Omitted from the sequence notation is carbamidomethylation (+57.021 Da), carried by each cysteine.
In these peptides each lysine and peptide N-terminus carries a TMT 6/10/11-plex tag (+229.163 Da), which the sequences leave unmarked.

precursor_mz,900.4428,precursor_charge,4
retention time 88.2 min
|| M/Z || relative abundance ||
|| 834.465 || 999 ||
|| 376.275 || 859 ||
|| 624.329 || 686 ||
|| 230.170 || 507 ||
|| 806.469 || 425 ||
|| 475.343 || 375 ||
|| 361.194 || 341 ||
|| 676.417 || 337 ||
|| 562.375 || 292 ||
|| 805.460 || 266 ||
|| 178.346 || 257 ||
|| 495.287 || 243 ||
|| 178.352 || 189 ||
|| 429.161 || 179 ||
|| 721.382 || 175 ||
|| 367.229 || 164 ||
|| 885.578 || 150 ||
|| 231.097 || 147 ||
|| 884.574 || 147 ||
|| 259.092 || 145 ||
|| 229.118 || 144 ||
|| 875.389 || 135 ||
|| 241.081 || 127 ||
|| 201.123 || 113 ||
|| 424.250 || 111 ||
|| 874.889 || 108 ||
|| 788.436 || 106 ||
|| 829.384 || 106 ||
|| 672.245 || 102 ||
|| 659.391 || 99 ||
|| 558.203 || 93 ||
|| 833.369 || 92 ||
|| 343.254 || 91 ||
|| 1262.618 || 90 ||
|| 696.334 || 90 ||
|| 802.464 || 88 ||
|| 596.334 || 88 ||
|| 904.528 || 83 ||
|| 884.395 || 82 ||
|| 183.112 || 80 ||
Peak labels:
183.112 internal VT-H2O
201.123 internal VT
229.118 internal VE
230.170 cleaved tag
231.097 internal TE
241.081 internal EE-H2O
259.092 internal EE
361.194 b5++
367.229 b1+
376.275 y1+
424.250 b2+
429.161 internal PSED
475.343 y2+
495.287 b3+
558.203 internal PSEDE
562.375 y3+
596.334 a4+
624.329 b4+
659.391 y4-NH3+
672.245 internal PSEDEN
676.417 y4+
696.334 b11++
721.382 b5+
788.436 y5-NH3+
805.460 y5+
806.469 a6+
833.369 b13++
834.465 b6+
874.889 b14-H2O++
875.389 b14-NH3++
904.528 y6+
1262.618 b10+
Putative IDs:
  HGAEPLPSEDENCTLVEVTEEEVENSVK 0.99
Molecular formula: C146[13C]8H246N36[15N]2O58S; Precursor mass error: +0.6 ppm; Matched intensity: 88%; Cleavages seen: 15 of 27; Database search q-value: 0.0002; Neutral mass: 3597.742 Da; Order not shown by the fragments: P7-D10, N12-C13, T14-E22

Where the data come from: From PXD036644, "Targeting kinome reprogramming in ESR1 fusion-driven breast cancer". Organisms in this study: Homo sapiens and Mus musculus. Experimental condition: material: patient-derived xenograft tumor; clinical group: ER-positive breast cancer; fraction: 04. Proteolysis: trypsin. Acquired on LTQ Orbitrap with HCD.